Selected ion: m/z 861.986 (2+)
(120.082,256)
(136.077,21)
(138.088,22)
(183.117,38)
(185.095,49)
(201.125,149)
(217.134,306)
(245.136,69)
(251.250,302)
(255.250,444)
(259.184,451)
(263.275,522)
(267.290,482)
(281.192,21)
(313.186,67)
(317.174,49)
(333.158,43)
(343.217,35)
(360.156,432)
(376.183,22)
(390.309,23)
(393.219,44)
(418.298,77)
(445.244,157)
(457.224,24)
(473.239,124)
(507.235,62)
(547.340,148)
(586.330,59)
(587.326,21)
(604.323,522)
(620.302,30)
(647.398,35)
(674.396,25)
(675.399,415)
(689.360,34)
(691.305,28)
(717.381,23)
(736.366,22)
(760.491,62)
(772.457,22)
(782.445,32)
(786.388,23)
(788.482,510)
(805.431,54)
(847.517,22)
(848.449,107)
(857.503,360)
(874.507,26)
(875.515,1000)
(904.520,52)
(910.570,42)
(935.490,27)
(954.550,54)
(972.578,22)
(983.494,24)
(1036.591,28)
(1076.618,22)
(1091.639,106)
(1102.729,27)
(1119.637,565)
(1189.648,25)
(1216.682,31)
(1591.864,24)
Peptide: (tmtpro)-IEQLSPFPFDLL [likely, 70%]; or (tmtpro)-LEQISPFPFDLI [unlikely, 30%]
Assignments under the best match: immonium F at 120.082, internal-LS at 201.125, internal-PFD at 360.156, internal-FDL at 376.183, b1 at 418.298, internal-LSPF at 445.244, internal-PFDL at 473.239, b2 at 547.340, a3 at 647.398, b3 at 675.399, a4 at 760.491, b4 at 788.482, a5 at 847.517, y7 at 848.449, b5-H2O at 857.503, b5 at 875.515, y8 at 935.490, b6-H2O at 954.550, a7 at 1091.639, b7 at 1119.637, b8 at 1216.682, b11 at 1591.864

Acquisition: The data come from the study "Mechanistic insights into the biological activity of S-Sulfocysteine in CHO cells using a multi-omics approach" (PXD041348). Sample from Cricetulus griseus. Recorded for this sample: run type: fraction series; strain: CHO-K1 GS; material: cells; extract: tryptic peptides, high pH reversed-phase fraction; fraction: fraction 3. The peptides result from digestion with trypsin. The instrument in this experiment was timsTOF Pro.